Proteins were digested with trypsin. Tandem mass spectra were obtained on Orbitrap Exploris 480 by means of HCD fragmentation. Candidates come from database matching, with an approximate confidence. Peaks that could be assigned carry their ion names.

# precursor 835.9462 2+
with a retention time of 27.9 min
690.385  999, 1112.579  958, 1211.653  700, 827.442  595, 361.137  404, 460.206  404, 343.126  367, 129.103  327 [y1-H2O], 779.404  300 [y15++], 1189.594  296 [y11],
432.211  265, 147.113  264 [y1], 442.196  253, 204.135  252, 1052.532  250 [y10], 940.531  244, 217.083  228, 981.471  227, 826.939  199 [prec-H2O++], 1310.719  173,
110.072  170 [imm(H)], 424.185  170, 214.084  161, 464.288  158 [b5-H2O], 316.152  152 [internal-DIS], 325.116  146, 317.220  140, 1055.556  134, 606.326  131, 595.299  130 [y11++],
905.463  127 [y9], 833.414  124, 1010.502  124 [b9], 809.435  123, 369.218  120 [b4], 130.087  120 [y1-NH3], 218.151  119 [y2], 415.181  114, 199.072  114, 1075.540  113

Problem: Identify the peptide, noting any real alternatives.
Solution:
* LPASLHFEDISAATAK, 0.99

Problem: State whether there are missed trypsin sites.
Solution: No missed cleavages.

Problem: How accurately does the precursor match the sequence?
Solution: Calculated m/z: 835.9410; error: +6.2 ppm.

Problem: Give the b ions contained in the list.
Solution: b4 and b9.

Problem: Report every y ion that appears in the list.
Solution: y1, y2, y9, y10, y11 and y15.